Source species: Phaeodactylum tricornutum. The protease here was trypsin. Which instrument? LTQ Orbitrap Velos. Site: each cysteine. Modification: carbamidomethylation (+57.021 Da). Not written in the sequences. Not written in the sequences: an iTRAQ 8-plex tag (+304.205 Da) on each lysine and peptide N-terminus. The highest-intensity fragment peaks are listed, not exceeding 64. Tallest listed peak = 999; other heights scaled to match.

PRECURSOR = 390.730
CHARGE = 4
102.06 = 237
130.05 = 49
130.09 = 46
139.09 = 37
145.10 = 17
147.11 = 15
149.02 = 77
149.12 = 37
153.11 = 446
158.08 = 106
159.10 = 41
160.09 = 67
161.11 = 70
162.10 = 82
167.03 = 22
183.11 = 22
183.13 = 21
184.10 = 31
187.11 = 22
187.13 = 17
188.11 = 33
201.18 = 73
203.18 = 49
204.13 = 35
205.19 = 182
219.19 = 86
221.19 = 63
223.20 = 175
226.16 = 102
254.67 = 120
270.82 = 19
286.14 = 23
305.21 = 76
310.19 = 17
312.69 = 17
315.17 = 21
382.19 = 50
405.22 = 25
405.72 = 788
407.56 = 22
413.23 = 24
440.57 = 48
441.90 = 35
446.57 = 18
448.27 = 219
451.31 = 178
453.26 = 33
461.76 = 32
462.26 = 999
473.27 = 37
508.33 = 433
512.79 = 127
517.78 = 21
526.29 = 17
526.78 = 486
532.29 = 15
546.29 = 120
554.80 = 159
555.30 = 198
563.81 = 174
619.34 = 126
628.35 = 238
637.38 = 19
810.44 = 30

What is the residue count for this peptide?
Length: 8 residues.

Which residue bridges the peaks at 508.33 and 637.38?
Difference 129.05, in line with glutamate (E) (residue mass 129.04).

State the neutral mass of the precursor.
Using (m/z − 1.00728) × 4, the mass is 1558.891 Da.

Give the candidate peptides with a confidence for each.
{"YRGELEGK": 0.98}

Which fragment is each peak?
462.26,b5²⁺
405.72,b4²⁺
526.78,b6²⁺
508.33,y2
102.06,E immonium
555.30,b7²⁺
451.31,y1
254.67,y2²⁺
546.29,b7-H2O²⁺
226.16,y1²⁺
305.21,cleaved tag
453.26,b5-H2O²⁺
810.44,b4
517.78,b6-H2O²⁺
637.38,y3
312.69,b2²⁺
310.19,y3-H2O²⁺

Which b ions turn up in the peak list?
b2, b4, b5, b6 and b7.

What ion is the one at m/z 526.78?
The m/z 526.78 peak is b6²⁺, meaning the first 6 residues (YRGELE), charge 2+.

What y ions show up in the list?
y1, y2 and y3.

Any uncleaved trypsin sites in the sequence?
Yes, 1; the enzyme did not cut after R2.